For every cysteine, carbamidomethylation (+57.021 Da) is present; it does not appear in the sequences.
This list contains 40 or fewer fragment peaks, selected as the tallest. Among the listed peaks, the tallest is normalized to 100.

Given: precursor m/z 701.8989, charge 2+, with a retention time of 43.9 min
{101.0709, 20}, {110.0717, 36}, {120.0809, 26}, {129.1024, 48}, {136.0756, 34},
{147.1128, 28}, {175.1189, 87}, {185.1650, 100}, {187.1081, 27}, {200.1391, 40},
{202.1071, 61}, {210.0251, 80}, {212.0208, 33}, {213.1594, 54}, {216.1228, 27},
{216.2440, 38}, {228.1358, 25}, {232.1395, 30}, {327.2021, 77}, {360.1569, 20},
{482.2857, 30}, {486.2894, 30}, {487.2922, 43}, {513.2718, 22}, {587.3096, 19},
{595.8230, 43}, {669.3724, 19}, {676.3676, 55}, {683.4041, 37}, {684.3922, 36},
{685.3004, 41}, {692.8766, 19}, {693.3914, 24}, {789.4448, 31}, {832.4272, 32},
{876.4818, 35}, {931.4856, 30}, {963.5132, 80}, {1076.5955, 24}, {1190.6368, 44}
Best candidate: IVNLSSLGHHLGR, 99%
Precursor mass error: -0.6 ppm | Cleavages seen: 9 of 12 | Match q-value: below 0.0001 | Neutral mass: 1401.783 Da
Peaks accounted for:
{101.0709, 20} = ?, {110.0717, 36} = Imm-H, {120.0809, 26} = ?, {129.1024, 48} = ?, {136.0756, 34} = ?,
{147.1128, 28} = ?, {175.1189, 87} = y1, {185.1650, 100} = a2, {187.1081, 27} = ?, {200.1391, 40} = internal-NL-CO,
{202.1071, 61} = ?, {210.0251, 80} = ?, {212.0208, 33} = ?, {213.1594, 54} = b2, {216.1228, 27} = ?,
{216.2440, 38} = ?, {228.1358, 25} = internal-NL, {232.1395, 30} = y2, {327.2021, 77} = b3, {360.1569, 20} = ?,
{482.2857, 30} = y4, {486.2894, 30} = ?, {487.2922, 43} = ?, {513.2718, 22} = ?, {587.3096, 19} = y11-NH3^2,
{595.8230, 43} = y11^2, {669.3724, 19} = ?, {676.3676, 55} = y6, {683.4041, 37} = ?, {684.3922, 36} = ?,
{685.3004, 41} = ?, {692.8766, 19} = ?, {693.3914, 24} = prec-NH3^2, {789.4448, 31} = y7, {832.4272, 32} = ?,
{876.4818, 35} = y8, {931.4856, 30} = ?, {963.5132, 80} = y9, {1076.5955, 24} = y10, {1190.6368, 44} = y11

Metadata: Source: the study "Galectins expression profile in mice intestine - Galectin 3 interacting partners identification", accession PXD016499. Taxonomy: Mus musculus. Recorded for this sample: strain: C57BL/6; material: jejunum enterocytes. The peptides result from digestion with trypsin. Peptide fragmentation: HCD.